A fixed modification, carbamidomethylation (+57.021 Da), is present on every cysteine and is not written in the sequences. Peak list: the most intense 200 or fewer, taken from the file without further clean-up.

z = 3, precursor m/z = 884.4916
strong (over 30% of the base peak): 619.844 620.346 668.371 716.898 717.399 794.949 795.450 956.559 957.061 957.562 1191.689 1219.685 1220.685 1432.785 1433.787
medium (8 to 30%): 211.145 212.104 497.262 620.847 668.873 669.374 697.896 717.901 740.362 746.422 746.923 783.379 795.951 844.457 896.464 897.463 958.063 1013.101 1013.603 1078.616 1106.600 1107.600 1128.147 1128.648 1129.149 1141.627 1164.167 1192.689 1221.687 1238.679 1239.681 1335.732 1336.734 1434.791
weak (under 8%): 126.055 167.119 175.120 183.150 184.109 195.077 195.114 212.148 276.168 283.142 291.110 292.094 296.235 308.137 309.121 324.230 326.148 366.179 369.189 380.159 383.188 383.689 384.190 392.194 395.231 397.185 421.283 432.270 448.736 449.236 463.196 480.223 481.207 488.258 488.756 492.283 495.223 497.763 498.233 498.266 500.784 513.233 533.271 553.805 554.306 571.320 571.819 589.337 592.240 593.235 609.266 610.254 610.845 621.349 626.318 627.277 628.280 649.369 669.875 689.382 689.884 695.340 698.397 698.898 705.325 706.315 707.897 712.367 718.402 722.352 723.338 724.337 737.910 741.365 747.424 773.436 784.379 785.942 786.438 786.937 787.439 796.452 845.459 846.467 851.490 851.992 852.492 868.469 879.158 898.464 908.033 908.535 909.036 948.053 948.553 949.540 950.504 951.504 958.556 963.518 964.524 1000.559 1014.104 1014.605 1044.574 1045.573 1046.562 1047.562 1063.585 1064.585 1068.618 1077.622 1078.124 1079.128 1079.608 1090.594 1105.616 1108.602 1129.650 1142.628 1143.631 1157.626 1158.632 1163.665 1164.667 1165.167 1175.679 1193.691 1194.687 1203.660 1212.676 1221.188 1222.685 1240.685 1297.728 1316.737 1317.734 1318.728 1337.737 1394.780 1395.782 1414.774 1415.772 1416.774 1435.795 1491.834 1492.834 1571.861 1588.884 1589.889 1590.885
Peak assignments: 175.120 y1 +R, 432.270 y3 +TR, 1000.559 y9, 500.784 y9++, 1297.728 y12 +PSL, 649.369 y12++, 1394.780 y13 +P, 697.896 y13++, 1491.834 y14 +P, 746.422 y14++, 1588.884 y15 +P, 794.949 y15++, 851.490 y16++ +L, 908.033 y17++ +L, 956.559 y18++ +P, 1013.101 y19++ +L, 1077.622 y20++ +E, 1128.147 y21++ +T, 1163.665 y22++ +A, 212.104 b2 +NP, 326.148 b3 +N, 397.185 b4 +A, 498.233 b5 +T, 627.277 b6 +E, 740.362 b7 +L, 950.504 b9 +PL, 1063.585 b10 +L, 737.910 y14-NH3++, 1571.861 y15-NH3, 785.942 y15-H2O++, 786.438 y15-NH3++, 948.053 y18-NH3++, 1068.618 y20-H2O++, 195.077 b2-NH3, 308.137 b3-H2O, 309.121 b3-NH3, 380.159 b4-NH3, 480.223 b5-H2O, 481.207 b5-NH3, 609.266 b6-H2O, 610.254 b6-NH3, 722.352 b7-H2O, 723.338 b7-NH3, 1046.562 b10-NH3, 184.109 a2, 369.189 a4, 712.367 a7, 283.142 internal PNA, 324.230 internal LPL, 384.190 internal PNAT, 395.231 internal PPSL, 421.283 internal PLLP, 492.283 internal PPPSL, 513.233 internal PNATE, 589.337 internal PPPPSL, 626.318 internal PNATEL, 628.280 b6 iso1, 698.397 y13++ iso1, 698.898 y13++ iso2, 724.337 b7-NH3 iso1, 741.365 b7 iso1, 746.923 y14++ iso1, 747.424 y14++ iso2, 786.937 y15-NH3++ iso1, 787.439 y15-NH3++ iso2, 795.450 y15++ iso1, 795.951 y15++ iso2, 796.452 y15++ iso3, 851.992 y16++ iso1, 852.492 y16++ iso2, 908.535 y17++ iso1, 909.036 y17++ iso2, 948.553 y18-NH3++ iso1, 951.504 b9 iso1, 957.061 y18++ iso1, 957.562 y18++ iso2, 958.063 y18++ iso3, 1013.603 y19++ iso1, 1014.104 y19++ iso2, 1014.605 y19++ iso3, 1047.562 b10-NH3 iso1, 1064.585 b10 iso1, 1078.124 y20++ iso1, 1128.648 y21++ iso1, 1129.149 y21++ iso2, 1129.650 y21++ iso3, 1164.167 y22++ iso1, 1164.667 y22++ iso2, 1165.167 y22++ iso3, 1395.782 y13 iso1, 1492.834 y14 iso1, 1589.889 y15 iso1, 1590.885 y15 iso2
Candidate peptides:
- NPNATELPLLPPPPSLPTIGAETRR (90%)
Theoretical neutral mass: 2650.4442 Da | Mass error: +3.3 ppm | Bond coverage: 15 of 24 | Neutral mass: 2650.453 Da | Residues the ladder does not order: N1-P2, P14-L16, P17-E22, T23-R24

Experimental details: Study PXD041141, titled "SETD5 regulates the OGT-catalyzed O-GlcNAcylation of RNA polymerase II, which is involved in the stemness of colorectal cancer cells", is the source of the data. Origin (species): Homo sapiens. The proteins had been digested by trypsin. Instrument and fragmentation method: Orbitrap Fusion Lumos, HCD.